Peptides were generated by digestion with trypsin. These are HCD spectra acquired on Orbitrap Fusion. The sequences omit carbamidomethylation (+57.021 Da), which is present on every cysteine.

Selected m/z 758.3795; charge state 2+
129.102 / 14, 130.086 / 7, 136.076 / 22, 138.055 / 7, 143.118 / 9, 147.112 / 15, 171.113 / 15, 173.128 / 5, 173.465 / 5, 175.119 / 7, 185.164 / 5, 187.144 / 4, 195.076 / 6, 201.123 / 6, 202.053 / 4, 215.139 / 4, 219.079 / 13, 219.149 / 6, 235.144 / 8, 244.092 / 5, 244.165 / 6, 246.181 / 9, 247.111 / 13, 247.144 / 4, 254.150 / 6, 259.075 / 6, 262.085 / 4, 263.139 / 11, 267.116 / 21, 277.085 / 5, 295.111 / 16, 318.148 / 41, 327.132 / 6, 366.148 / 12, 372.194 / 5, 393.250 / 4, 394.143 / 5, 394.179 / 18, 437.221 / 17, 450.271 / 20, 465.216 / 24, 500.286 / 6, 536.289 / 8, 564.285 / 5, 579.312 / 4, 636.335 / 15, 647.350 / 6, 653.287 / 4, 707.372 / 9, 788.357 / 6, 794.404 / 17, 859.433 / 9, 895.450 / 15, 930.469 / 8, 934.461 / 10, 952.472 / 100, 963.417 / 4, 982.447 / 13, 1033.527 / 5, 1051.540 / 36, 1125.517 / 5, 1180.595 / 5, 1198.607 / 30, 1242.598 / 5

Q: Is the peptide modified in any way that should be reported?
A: Yes. Modification(s): oxidation on M3.

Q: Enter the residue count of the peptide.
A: Its length is 15 residues.

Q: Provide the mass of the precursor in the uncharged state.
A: 1514.744 Da [(m/z − 1.00728) × 2].

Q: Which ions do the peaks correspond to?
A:
ion	m/z
y1-H2O	129.102
y1-NH3	130.086
a2	143.118
y1	147.112
b2	171.113
internal AM[+15.9949]	219.079
internal FV-CO	219.149
internal GEG	244.092
y2	246.181
internal FV	247.144
b3-CH4SO	254.150
internal M[+15.9949]F-CO	267.116
internal M[+15.9949]F	295.111
b3	318.148
internal AM[+15.9949]F	366.148
y3	393.250
internal M[+15.9949]FV	394.179
a4	437.221
y4	450.271
b4	465.216
b5-CH4SO	500.286
a5	536.289
b5	564.285
y5	579.312
y6	636.335
y7	707.372
y8	794.404
y9	895.450
y10-H2O	934.461
y10	952.472
y11-H2O	1033.527
y11	1051.540
y12-H2O	1180.595
y12	1198.607

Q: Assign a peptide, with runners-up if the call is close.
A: VAM[+15.9949]FVGTSAGEGFVK
ID confidence: 0.99
Next best: nothing close